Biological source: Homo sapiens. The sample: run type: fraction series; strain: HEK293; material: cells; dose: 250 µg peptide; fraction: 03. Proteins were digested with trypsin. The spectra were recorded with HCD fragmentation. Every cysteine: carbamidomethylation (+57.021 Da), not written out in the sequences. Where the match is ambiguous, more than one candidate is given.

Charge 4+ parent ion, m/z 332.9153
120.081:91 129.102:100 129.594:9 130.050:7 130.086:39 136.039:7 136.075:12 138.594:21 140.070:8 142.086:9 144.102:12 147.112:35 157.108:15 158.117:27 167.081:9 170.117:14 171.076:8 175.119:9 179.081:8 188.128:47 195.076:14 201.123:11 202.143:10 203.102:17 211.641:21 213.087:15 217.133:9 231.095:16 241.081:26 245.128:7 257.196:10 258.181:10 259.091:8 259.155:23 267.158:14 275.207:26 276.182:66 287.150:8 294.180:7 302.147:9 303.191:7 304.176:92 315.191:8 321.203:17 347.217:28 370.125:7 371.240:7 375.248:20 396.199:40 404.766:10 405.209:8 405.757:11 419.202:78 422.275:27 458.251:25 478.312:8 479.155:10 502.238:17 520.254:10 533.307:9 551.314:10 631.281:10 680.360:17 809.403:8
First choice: RFDTEEEFKK
How sure: firm, 99%
Close rivals: none found
Monoisotopic mass: 1327.6408 Da | Error: -6.6 ppm | Cleavages seen: 8 of 9 | Protein's organism: Homo sapiens | Residues the ladder does not order: R1-F2
What each peak is: y1-H2O (129.102) | b2 (304.176) | imm. F (120.081) | b3 (419.202) | a2 (276.182) | y6-H2O^2+ (396.199) | y1-NH3 (130.086) | y1 (147.112) | y3 (422.275) | y2 (275.207) | EE-H2O internal (241.081) | y3^2+ (211.641) | b4-H2O (502.238) | y5 (680.360) | TE-CO internal (203.102) | TE internal (231.095) | TE-H2O internal (213.087) | y4-H2O^2+ (267.158) | y2-H2O (257.196) | b4 (520.254) | y4 (551.314) | b5-H2O (631.281) | y2-NH3 (258.181) | y4-H2O (533.307) | y2-NH3^2+ (129.594) | b2-NH3 (287.150) | EE internal (259.091) | y6^2+ (405.209) | y6 (809.403)